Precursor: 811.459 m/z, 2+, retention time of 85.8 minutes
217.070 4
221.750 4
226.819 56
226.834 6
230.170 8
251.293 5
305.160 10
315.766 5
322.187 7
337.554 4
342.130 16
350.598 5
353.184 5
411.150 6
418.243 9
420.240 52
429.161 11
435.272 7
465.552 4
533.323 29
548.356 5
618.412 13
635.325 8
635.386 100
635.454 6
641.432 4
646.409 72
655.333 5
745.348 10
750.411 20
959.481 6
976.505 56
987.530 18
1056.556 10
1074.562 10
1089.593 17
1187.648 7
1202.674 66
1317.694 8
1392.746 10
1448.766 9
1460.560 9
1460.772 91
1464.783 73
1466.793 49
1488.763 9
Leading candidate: [+304.2071]-DLLPEDSILFR
Assignment confidence: 60%
Close rivals: [+304.2071]-DLLPEDSLLFR (35%)
Labelled peaks (first sequence):
322.187 → y2+
435.272 → y3+
548.356 → y4+
635.386 → y5+
750.411 → y6+
976.505 → y8+
1089.593 → y9+
1202.674 → y10+
420.240 → b1+
533.323 → b2+
646.409 → b3+
987.530 → b6+
1074.562 → b7+
1187.648 → b8+
305.160 → y2-NH3+
418.243 → y3-NH3+
959.481 → y8-NH3+
1056.556 → b7-H2O+
618.412 → a3+
342.130 → int. PED
429.161 → int. PEDS
655.333 → int. PEDSIL

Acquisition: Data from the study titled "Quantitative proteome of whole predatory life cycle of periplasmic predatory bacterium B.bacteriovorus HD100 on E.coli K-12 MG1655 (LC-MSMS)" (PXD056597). The specimen is from Bdellovibrio bacteriovorus HD100. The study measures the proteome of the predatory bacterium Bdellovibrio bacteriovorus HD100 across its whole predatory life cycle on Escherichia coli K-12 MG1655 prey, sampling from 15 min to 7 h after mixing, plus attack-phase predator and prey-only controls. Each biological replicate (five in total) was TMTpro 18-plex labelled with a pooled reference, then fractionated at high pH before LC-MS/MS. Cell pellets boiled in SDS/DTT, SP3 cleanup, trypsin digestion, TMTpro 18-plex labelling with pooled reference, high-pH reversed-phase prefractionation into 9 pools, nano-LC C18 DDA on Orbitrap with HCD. Enzymatic digestion was performed using trypsin. Data were collected on Orbitrap Fusion Lumos.